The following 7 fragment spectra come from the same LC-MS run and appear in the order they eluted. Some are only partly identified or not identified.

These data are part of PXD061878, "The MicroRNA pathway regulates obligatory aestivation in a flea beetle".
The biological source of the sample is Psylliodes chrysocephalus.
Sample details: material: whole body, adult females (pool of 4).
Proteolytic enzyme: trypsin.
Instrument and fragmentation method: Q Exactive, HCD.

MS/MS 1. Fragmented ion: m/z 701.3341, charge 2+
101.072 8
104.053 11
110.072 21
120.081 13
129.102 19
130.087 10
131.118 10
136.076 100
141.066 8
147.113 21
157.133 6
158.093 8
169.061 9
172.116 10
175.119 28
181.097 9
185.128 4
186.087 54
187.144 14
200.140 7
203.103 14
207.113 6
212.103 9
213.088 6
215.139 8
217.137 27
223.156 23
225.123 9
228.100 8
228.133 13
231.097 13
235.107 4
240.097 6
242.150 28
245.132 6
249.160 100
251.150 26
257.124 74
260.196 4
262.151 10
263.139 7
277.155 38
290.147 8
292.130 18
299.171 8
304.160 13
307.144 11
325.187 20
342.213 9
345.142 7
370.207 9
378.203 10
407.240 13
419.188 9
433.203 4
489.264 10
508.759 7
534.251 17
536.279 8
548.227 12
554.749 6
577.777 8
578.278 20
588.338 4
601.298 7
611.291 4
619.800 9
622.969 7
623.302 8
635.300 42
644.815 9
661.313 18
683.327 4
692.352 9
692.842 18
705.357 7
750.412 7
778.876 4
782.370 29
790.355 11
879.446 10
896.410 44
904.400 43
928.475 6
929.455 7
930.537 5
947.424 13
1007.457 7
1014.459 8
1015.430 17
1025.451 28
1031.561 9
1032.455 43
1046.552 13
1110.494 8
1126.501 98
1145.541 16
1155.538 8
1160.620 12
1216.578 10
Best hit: ANALQNELEES(fo)R
Confidence: fairly high, 85%
Molecular formula: C56H92N18O24; Calculated mass: 1400.6532 Da; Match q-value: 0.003; Source protein: Myosin heavy chain, muscle (PSYICH_LOCUS1747, A0A9P0CBR1)
Ion assignments: immonium Q 101.072, a2 158.093, b2-NH3 169.061, y1 175.119, b2 186.087, b3-NH3 240.097, b3 257.124, y2 290.147, int NAL 299.171, a4 342.213, b4 370.207, y3 419.188, y4 548.227, y5 661.313, y6 790.355, y7 904.400, y8-NH3 1015.430, y8 1032.455, y9 1145.541, y10 1216.578

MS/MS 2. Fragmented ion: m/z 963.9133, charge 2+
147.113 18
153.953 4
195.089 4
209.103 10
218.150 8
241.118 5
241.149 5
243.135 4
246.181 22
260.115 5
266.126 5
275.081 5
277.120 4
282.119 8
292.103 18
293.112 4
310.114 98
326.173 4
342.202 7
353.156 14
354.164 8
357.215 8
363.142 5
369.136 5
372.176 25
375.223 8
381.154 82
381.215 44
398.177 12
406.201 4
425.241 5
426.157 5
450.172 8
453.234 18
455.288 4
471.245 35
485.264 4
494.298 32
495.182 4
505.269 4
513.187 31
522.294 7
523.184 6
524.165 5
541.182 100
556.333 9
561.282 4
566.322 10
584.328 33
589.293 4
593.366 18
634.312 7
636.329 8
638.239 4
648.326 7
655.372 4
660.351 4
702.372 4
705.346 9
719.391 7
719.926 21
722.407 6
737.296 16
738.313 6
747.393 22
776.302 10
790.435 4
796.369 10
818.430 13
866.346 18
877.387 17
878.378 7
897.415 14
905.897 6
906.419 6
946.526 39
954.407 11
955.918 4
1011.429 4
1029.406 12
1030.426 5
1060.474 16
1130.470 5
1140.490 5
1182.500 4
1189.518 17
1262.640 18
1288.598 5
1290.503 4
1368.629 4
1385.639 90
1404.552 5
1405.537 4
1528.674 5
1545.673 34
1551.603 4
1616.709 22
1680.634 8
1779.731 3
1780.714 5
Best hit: DGHAC(cam)PVEYTC(cam)NFEVK picked at isotope +1
Confidence: high, 99%
Molecular formula: C82H120N22O28S2; Calculated mass: 1924.8084 Da; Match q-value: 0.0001; Source protein: VWFC domain-containing protein (PSYICH_LOCUS4087, A0A9P0G5D0)
Ion assignments: y1 147.113, int GH 195.089, int HA 209.103, y2 246.181, int GHA 266.126, int C(cam)N 275.081, int FE 277.120, a3 282.119, b3-H2O 292.103, int EY 293.112, b3 310.114, int PVE 326.173, a4 353.156, y3-H2O 357.215, b4-H2O 363.142, int HAC(cam) 369.136, y3 375.223, b4 381.154, int GHAC(cam) 426.157, y4-NH3 505.269, a5 513.187, y4 522.294, b5 541.182, y5 636.329, b6 638.239, b7 737.296, b13 2+ 776.302, y6 796.369, b8 866.346, y14 2+ 877.387, y7 897.415, y15 2+ 905.897, p-H2O 2+ 954.407, b9 1029.406, y8 1060.474, b10 1130.470, y9 1189.518, y10 1288.598, b11 1290.503, y11-NH3 1368.629, y11 1385.639, y12 1545.673, b13 1551.603, y13 1616.709, b14 1680.634, b15 1779.731

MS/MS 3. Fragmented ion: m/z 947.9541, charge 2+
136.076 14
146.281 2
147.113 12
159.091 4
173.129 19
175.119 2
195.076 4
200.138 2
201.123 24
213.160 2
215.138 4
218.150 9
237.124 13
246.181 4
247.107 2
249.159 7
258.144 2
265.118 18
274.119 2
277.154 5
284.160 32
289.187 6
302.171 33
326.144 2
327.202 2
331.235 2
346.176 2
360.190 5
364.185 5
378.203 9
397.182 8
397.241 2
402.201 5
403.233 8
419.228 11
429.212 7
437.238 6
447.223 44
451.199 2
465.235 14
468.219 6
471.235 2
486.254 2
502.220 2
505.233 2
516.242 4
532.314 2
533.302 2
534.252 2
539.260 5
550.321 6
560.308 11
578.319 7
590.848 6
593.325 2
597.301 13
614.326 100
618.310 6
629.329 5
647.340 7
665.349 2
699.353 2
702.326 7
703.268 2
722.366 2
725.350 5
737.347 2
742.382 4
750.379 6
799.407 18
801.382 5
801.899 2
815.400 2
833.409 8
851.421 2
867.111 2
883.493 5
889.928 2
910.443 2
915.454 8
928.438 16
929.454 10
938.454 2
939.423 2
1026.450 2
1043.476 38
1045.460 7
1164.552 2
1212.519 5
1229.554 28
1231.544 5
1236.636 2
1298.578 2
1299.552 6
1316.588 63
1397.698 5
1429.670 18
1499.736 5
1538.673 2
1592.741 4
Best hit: SLTYLSWDEGQPNNAAK picked at isotope +1
Confidence: high, 99%
Molecular formula: C83H124N22O29; Calculated mass: 1892.8905 Da; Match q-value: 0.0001; Source protein: C-type lectin domain-containing protein (PSYICH_LOCUS13398, A0A9P0D610)
Ion assignments: immonium Y 136.076, y1 147.113, immonium W 159.091, a2 173.129, y2-H2O 200.138, b2 201.123, int LT 215.138, y2 218.150, int TY-CO 237.124, int TY-H2O 247.107, int YL-CO 249.159, int TY 265.118, int SW 274.119, int YL 277.154, b3-H2O 284.160, y3 289.187, b3 302.171, int PNN 326.144, int YLS-H2O 346.176, int LTY-H2O 360.190, int YLS 364.185, int LTY 378.203, int GQPN 397.182, y4 403.233, a4 437.238, b4-H2O 447.223, b4 465.235, int PNNAA 468.219, a5 550.321, b5-H2O 560.308, b5 578.319, y6-NH3 597.301, y6 614.326, b6-H2O 647.340, b6 665.349, y7 742.382, y8 799.407, y9-H2O 910.443, p-H2O 2+ 938.454, y10-NH3 1026.450, y10 1043.476, y11-NH3 1212.519, y11 1229.554, y12-H2O 1298.578, y12-NH3 1299.552, y12 1316.588, y13 1429.670, y14 1592.741

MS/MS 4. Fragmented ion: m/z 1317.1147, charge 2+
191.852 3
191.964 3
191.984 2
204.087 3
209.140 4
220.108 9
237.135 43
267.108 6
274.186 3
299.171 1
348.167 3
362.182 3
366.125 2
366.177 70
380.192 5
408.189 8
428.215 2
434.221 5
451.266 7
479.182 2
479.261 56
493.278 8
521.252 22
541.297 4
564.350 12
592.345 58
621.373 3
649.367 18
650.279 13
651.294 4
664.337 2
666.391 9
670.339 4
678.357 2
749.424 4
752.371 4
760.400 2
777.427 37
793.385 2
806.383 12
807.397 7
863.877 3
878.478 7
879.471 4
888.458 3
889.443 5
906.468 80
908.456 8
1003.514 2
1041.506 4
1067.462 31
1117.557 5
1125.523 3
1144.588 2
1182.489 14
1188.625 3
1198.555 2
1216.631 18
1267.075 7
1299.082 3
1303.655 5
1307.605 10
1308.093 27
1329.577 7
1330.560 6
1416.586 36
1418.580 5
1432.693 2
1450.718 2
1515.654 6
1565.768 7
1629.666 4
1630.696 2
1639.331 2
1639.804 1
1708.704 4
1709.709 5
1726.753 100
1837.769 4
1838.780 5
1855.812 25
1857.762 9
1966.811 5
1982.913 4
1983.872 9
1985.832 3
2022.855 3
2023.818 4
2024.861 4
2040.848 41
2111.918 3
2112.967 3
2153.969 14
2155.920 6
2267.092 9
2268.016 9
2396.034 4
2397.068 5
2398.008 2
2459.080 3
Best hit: VHELLGQEPNVSFDC(cam)TGVESC(cam)VR picked at isotope +1
Confidence: high, 99%
Molecular formula: C110H174N32O39S2; Calculated mass: 2631.2057 Da; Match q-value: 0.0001; Source protein: Sorbitol dehydrogenase (PSYICH_LOCUS7448, A0A9P0CUC1)
Ion assignments: a2 209.140, b2 237.135, int HE 267.108, y2 274.186, int LGQ 299.171, b3-H2O 348.167, int HEL-H2O 362.182, b3 366.177, int HEL 380.192, int LGQE 428.215, y3 434.221, a4 451.266, b4 479.261, int HELL 493.278, y4 521.252, a5 564.350, b5 592.345, a6 621.373, b6 649.367, b7-NH3 760.400, b7 777.427, y7 806.383, y15 2+ 863.877, a8 878.478, b8-H2O 888.458, b8-NH3 889.443, b8 906.468, b9 1003.514, y9 1067.462, b10 1117.557, y20-NH3 2+ 1125.523, y10 1182.489, y21 2+ 1198.555, b11 1216.631, y22 2+ 1267.075, b12 1303.655, p-H2O 2+ 1307.605, p-NH3 2+ 1308.093, y11 1329.577, y12 1416.586, b13 1450.718, y13 1515.654, b14 1565.768, y15-NH3 1709.709, y15 1726.753, y16-H2O 1837.769, y16-NH3 1838.780, y16 1855.812, y17-NH3 1966.811, b18 1982.913, y17 1983.872, y18-H2O 2022.855, y18-NH3 2023.818, y18 2040.848, y19 2153.969

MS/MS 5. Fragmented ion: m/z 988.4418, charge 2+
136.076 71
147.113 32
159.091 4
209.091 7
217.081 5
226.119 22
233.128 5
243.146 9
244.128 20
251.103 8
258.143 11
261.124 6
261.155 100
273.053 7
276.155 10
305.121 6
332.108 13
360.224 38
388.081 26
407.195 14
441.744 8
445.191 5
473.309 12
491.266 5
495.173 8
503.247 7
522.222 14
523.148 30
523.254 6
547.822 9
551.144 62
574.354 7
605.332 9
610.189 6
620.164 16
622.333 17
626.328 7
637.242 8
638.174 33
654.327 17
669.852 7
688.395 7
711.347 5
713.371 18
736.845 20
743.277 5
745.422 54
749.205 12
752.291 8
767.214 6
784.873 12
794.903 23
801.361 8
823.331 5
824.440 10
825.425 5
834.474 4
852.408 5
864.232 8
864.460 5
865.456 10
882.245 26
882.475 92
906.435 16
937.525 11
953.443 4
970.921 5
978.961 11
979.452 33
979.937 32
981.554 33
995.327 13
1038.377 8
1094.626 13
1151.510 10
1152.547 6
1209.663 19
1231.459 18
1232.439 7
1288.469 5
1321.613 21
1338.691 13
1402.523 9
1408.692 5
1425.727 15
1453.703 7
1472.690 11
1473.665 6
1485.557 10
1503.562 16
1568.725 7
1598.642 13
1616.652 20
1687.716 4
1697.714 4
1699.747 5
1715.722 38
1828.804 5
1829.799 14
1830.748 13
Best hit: C(pyrocam)EDYSEDLVHGNTLVNK
Confidence: medium, 75%
Ion assignments: immonium Y 136.076, y1 147.113, int SE 217.081, y2-H2O 243.146, y2-NH3 244.128, int YS 251.103, y2 261.155, b2 273.053, int SED 332.108, y3 360.224, b3 388.081, y8 2+ 441.744, int SEDL 445.191, y4 473.309, int EDYS 495.173, a4 523.148, y10 2+ 547.822, b4 551.144, y5 574.354, y11 2+ 605.332, b5-H2O 620.164, b5 638.174, y12 2+ 669.852, y6 688.395, y13 2+ 713.371, b13-H2O 2+ 743.277, y7 745.422, b6-H2O 749.205, b13 2+ 752.291, b6 767.214, y14 2+ 794.903, y15 2+ 852.408, b7-H2O 864.232, y8-H2O 864.460, y8-NH3 865.456, b7 882.245, y8 882.475, p-NH3 2+ 979.937, y9 981.554, b8 995.327, y10 1094.626, y11 1209.663, b10 1231.459, b11 1288.469, y12 1338.691, b12 1402.523, y13-NH3 1408.692, y13 1425.727, b13-H2O 1485.557, b13 1503.562, b14-H2O 1598.642, b14 1616.652, a15 1687.716, b15-H2O 1697.714, b15 1715.722

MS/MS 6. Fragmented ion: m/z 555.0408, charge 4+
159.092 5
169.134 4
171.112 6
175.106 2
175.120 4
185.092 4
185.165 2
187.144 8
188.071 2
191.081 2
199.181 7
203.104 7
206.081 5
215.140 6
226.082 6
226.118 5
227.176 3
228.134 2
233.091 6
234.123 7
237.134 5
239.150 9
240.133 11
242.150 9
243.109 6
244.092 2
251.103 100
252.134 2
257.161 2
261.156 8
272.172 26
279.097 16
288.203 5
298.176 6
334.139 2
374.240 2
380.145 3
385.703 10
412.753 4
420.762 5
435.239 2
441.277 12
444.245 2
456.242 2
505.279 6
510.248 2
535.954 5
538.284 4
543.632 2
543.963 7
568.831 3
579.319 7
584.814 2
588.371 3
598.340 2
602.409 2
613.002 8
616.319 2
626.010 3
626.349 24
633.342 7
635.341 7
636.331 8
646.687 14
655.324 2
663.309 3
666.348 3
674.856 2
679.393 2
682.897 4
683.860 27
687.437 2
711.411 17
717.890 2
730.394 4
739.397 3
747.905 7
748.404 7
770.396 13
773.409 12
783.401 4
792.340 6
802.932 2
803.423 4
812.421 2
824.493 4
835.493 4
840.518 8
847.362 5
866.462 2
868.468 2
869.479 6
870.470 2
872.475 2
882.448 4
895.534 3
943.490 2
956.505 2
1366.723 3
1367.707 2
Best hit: DYTTLQKPTADLVHQMLNK picked at isotope +1
Confidence: high, 99%
Molecular formula: C97H158N26O31S; Calculated mass: 2215.1307 Da; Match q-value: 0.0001; Source protein: UTP--glucose-1-phosphate uridylyltransferase (PSYICH_LOCUS2641, A0A9P0CL36)
Ion assignments: int TT-H2O 185.092, int TL-CO 187.144, int TT 203.104, int TL 215.140, int LN 228.134, int VH 237.134, int LQ 242.150, a2 251.103, int QK 257.161, y2 261.156, b2 279.097, y3 374.240, b3 380.145, y6 2+ 385.703, y7 2+ 435.239, int TTLQ 444.245, y12 3+ 456.242, y4 505.279, int HQML 510.248, y15 3+ 579.319, y10 2+ 584.814, y16 3+ 613.002, y5-NH3 616.319, y5 633.342, y11 2+ 635.341, y17 3+ 646.687, y12-H2O 2+ 674.856, y12 2+ 683.860, y13-NH3 2+ 739.397, y13 2+ 747.905, y13 2+ isotope 748.404, y6 770.396, b14-H2O 2+ 783.401, y14-H2O 2+ 802.932, y14-NH3 2+ 803.423, y15 2+ 868.468, y7 869.479, y12 1366.723

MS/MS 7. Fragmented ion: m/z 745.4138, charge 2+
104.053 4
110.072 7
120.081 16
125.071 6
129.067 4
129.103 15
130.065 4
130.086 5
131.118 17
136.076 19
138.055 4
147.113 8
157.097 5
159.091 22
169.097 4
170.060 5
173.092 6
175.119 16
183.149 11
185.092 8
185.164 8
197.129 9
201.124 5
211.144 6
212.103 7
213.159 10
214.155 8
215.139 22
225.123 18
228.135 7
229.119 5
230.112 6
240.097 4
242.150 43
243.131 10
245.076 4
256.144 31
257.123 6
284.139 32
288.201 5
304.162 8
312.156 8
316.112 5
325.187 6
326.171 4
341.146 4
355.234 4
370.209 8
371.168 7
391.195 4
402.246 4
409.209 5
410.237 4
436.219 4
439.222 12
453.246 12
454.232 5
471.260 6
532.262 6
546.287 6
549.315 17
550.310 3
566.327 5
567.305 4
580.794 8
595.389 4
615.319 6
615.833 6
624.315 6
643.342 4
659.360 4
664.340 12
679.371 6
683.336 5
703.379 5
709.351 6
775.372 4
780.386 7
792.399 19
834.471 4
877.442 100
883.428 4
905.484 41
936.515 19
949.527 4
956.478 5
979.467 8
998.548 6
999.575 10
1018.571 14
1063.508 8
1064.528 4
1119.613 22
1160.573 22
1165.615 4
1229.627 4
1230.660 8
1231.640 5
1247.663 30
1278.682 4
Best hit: IQQTILQDFNLR picked at isotope +1
Confidence: high, 99%
Molecular formula: C66H109N19O20; Calculated mass: 1487.8096 Da; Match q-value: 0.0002; Source protein: Mitochondrial potassium channel ATP-binding subunit (PSYICH_LOCUS4098, A0A9P0GAV1)
Ion assignments: immonium F 120.081, y1 175.119, a2 214.155, b2-NH3 225.123, b2 242.150, y2 288.201, int ILQ 355.234, b3 370.209, y3 402.246, y7 2+ 453.246, b4-NH3 454.232, b4 471.260, y4 549.315, b5-H2O 566.327, y10-NH3 2+ 615.833, y5 664.340, y11-H2O 2+ 679.371, y6-NH3 775.372, y6 792.399, y7 905.484, y8 1018.571, y9 1119.613